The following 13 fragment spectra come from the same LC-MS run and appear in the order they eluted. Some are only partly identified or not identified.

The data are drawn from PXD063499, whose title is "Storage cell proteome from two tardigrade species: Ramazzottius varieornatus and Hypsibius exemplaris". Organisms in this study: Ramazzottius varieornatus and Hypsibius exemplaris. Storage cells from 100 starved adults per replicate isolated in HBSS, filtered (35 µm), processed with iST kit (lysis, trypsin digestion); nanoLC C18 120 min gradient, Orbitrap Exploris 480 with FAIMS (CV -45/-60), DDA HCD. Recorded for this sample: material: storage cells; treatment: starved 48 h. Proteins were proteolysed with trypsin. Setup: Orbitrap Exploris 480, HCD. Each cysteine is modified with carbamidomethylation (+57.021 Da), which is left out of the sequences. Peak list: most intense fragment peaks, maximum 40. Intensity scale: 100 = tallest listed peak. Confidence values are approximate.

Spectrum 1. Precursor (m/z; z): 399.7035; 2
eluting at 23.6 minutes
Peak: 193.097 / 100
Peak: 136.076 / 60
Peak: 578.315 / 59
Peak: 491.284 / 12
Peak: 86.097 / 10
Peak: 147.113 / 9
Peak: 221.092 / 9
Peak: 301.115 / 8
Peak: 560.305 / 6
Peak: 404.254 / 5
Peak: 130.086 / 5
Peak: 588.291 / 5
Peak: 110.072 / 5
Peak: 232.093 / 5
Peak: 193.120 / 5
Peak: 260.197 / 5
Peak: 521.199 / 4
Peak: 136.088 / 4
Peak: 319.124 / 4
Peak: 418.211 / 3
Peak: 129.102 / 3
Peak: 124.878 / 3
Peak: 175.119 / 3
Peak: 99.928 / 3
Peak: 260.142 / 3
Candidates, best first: {"GYSSGSIK": 0.90}
Annotated peaks:
a2	193.097
immonium Y	136.076
y6	578.315
y5	491.284
immonium L/I	86.097
y1	147.113
b2	221.092
y6-H2O	560.305
y4	404.254
y1-NH3	130.086
internal-SSG	232.093
y2	260.197
b6-H2O	521.199
internal-SSGS	319.124
y1-H2O	129.102

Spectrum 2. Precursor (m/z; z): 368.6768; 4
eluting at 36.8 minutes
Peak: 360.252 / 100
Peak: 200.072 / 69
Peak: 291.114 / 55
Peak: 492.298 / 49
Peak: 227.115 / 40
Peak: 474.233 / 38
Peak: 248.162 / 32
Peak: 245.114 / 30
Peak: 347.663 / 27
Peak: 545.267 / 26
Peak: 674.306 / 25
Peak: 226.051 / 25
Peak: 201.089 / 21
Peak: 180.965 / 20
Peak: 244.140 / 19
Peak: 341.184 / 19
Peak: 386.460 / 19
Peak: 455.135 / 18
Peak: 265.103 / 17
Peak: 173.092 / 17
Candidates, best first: none found

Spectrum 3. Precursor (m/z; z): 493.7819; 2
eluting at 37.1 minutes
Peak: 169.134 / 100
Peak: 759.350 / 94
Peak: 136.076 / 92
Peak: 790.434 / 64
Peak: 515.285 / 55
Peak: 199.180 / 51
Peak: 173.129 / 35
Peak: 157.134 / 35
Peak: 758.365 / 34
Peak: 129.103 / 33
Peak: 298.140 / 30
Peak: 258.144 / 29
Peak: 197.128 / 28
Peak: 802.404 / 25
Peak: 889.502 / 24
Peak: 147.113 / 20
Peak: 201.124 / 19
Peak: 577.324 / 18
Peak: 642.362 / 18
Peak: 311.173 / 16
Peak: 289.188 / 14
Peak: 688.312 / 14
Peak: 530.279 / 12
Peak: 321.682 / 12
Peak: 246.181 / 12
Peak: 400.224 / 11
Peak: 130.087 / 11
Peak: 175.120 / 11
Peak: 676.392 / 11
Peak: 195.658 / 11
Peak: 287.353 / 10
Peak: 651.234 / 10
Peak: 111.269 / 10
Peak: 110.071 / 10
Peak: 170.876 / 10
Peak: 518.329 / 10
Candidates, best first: none found

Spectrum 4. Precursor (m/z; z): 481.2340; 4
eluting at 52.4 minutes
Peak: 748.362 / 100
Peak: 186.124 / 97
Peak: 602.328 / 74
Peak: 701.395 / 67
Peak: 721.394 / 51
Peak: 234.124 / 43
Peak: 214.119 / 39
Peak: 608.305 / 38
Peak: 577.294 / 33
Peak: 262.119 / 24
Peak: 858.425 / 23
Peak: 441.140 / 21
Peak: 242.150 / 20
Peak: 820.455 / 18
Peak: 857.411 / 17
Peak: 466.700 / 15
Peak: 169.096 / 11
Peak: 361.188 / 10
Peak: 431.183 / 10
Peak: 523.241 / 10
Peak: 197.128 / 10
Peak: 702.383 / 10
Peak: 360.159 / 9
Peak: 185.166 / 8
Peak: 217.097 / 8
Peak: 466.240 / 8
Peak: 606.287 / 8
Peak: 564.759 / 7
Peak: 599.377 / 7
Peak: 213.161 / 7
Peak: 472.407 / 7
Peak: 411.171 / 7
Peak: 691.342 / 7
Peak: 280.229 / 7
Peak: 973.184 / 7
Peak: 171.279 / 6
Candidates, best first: none found

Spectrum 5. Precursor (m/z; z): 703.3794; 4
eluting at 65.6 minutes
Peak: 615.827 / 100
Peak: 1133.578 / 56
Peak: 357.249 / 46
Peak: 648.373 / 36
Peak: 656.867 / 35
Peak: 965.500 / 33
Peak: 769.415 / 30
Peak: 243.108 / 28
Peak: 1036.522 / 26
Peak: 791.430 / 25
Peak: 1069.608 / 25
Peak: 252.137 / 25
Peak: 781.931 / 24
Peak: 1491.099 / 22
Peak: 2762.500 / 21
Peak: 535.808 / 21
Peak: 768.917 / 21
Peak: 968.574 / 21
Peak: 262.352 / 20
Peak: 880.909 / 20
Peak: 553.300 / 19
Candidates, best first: {"NQPLVVHTIHATPATPPASTEYQPLK": 0.90}
Annotated peaks:
y11^2	615.827
y10	1133.578
y3	357.249
y5	648.373
y8	965.500
b2	243.108
y9	1036.522
b15-H2O^2	781.931

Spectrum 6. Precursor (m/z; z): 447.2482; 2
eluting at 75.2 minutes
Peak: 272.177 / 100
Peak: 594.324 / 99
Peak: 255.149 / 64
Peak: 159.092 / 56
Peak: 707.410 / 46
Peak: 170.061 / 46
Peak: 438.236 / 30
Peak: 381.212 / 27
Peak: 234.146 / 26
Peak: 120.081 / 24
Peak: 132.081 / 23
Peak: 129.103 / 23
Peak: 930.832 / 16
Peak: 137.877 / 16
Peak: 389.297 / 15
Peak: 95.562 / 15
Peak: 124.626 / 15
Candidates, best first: {"WIGVGFSK": 0.95}
Annotated peaks:
a2	272.177
y6	594.324
immonium W	159.092
y7	707.410
y4	438.236
y3	381.212
y2	234.146
immonium F	120.081
y1-H2O	129.103

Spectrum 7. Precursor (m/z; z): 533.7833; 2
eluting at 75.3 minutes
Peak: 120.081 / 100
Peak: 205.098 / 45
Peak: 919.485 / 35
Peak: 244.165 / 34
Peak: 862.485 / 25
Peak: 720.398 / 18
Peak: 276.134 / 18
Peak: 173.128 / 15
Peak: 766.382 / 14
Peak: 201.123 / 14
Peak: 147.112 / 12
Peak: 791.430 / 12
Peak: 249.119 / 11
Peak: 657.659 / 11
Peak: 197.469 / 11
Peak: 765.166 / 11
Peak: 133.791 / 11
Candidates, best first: {"FGAALDTFPK": 0.95}
Annotated peaks:
immonium F	120.081
b2	205.098
y9	919.485
y2	244.165
y6	720.398
b3	276.134
y1	147.112
y7	791.430

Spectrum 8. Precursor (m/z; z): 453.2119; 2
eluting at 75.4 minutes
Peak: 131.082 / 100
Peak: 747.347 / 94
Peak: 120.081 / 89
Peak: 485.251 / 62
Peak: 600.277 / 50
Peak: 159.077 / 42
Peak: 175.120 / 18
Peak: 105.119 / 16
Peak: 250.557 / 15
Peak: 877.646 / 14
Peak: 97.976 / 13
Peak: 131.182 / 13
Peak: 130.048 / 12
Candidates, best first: {"SAFDFYR": 0.80, "none of these": 0.20}
Annotated peaks:
a2	131.082
y5	747.347
immonium F	120.081
y3	485.251
y4	600.277
b2	159.077
y1	175.120

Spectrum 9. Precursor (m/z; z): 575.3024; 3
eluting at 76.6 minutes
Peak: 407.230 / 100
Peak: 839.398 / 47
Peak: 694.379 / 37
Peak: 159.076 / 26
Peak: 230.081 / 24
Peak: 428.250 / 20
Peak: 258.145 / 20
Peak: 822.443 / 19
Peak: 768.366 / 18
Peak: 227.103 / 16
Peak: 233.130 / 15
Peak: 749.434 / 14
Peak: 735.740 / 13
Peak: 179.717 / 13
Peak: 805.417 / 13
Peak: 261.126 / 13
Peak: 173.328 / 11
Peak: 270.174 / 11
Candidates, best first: {"TGVVAPETFQSTVPYK": 0.90}
Annotated peaks:
y3	407.230
y6	694.379
b2	159.076
b5	428.250
b3	258.145
y7	822.443
internal-PE	227.103
internal-PY-CO	233.130
y7-NH3	805.417
internal-PY	261.126

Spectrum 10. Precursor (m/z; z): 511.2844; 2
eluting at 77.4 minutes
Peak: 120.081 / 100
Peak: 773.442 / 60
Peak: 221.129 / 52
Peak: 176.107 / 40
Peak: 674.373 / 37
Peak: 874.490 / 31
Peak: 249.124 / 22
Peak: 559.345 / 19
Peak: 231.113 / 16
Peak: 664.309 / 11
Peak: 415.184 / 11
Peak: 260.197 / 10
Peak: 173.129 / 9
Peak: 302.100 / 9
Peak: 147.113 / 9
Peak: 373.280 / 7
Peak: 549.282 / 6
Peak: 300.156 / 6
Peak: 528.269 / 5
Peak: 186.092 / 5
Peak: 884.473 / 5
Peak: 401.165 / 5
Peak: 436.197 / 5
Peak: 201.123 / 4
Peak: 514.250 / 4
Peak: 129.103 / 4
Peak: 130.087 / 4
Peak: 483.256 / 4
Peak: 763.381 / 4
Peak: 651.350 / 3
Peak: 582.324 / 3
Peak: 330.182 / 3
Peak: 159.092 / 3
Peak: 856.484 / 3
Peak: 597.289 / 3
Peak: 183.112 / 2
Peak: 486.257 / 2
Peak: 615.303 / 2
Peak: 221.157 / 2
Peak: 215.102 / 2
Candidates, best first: {"FTVDGELLK": 0.98}
Annotated peaks:
immonium F	120.081
y7	773.442
a2	221.129
y6	674.373
y8	874.490
b2	249.124
y5	559.345
b2-H2O	231.113
internal-DGEL	415.184
y2	260.197
internal-TV-CO	173.129
internal-DGE	302.100
y1	147.113
y3	373.280
internal-GEL	300.156
internal-VDGE	401.165
internal-TV	201.123
y1-H2O	129.103
y1-NH3	130.087
b3-H2O	330.182
y8-H2O	856.484
internal-TV-H2O	183.112
internal-VD	215.102

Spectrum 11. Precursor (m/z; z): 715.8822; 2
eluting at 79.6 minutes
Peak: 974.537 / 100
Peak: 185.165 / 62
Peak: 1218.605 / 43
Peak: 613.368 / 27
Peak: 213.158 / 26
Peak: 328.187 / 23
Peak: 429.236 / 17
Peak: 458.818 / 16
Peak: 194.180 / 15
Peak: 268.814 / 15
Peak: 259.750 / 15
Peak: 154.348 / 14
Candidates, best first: {"LVDEPYTPLEVR": 0.90}
Annotated peaks:
y8	974.537
a2	185.165
y10	1218.605
y5	613.368
b2	213.158
b3	328.187

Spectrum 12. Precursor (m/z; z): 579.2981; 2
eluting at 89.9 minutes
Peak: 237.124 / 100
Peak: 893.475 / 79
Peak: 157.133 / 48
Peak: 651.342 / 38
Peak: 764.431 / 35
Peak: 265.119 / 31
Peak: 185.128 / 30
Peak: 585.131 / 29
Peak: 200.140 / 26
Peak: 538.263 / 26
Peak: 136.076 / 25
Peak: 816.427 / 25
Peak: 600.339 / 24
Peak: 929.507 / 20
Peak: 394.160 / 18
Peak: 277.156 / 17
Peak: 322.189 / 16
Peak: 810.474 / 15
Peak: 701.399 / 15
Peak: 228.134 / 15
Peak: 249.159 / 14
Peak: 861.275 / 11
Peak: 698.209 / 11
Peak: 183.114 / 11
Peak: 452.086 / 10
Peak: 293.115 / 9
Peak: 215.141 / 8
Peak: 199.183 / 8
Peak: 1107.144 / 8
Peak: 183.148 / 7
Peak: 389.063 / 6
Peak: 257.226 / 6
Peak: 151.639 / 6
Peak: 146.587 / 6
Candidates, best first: {"TYEILSEFR": 0.90}
Annotated peaks:
a2	237.124
y7	893.475
y5	651.342
y6	764.431
b2	265.119
y4	538.263
immonium Y	136.076
b3	394.160
y2	322.189
internal-YE	293.115

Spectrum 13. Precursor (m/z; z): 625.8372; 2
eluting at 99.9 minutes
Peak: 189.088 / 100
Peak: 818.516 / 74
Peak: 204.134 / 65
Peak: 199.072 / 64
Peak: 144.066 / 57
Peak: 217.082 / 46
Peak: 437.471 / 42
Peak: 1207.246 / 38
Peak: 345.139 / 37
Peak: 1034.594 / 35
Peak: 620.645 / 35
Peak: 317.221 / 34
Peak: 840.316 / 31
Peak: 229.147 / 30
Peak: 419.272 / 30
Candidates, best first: {"DTDTGALLFIGK": 0.85, "none of these": 0.15}
Annotated peaks:
a2	189.088
y8	818.516
y2	204.134
b2-H2O	199.072
b2	217.082
internal-DTGA	345.139
y10	1034.594
y3	317.221